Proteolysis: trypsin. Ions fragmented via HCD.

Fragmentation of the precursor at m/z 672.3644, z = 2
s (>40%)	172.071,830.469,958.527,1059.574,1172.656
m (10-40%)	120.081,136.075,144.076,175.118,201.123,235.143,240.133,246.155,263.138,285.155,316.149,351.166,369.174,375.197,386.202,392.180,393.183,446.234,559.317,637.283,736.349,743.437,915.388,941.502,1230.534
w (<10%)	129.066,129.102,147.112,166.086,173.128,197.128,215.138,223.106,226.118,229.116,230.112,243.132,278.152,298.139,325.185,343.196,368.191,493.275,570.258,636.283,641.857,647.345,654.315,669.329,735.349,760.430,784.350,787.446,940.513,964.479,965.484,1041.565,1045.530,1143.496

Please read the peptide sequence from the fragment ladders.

The precursor at m/z 672.3644 with charge 2+ has a neutral mass of 1342.714 Da.

y series from the C-terminal end, starting value H2O + H+ (19.018):
y1 175.118: +156.100 = R
y2 246.155: +71.037 = A
y3 375.197: +129.042 = E
y4 446.234: +71.037 = A
y5 559.317: +113.083 = L/I
y7 743.437: +184.120 = a gap (could be A + L/I, in either order)
y8 830.469: +87.032 = S
y9 958.527: +128.058 = Q
y10 1059.574: +101.047 = T
y11 1172.656: +113.082 = L/I
Intact peptide (MH+) less the final y ion: 171.07 = a gap (could be G + N, in either order)

b fragments, read from the N-terminus, starting with one proton (1.007):
b ion 172.071: +171.064 = a gap (could be G + N, in either order)
b ion 285.155: +113.084 = L/I
b ion 386.202: +101.047 = T

From these steps alone: [171.064 Da]LTQS[184.120 Da]LAEAR. L = Leu or Ile.

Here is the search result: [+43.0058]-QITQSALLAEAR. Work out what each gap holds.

171.064 = [+43.0058]-Q (calculated 171.064)
184.120 = AL (calculated 184.121)
The whole peptide comes to 1342.720 Da, against 1342.714 measured.

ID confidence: 0.99
Explained peaks:
175.118 y1 +R
246.155 y2 +A
375.197 y3 +E
446.234 y4 +A
559.317 y5 +L
743.437 y7 +AL
830.469 y8 +S
958.527 y9 +Q
1059.574 y10 +T
1172.656 y11 +I
172.071 b1 +[+43.0058]-Q
285.155 b2 +I
386.202 b3 +T
940.513 y9-18
941.502 y9-17
1041.565 y10-18
368.191 b3-18
369.174 b3-17
654.315 b6-18
144.076 a1
197.128 internal-IT-18
215.138 internal-IT
230.112 internal-TQ
325.185 internal-ITQ-18
343.196 internal-ITQ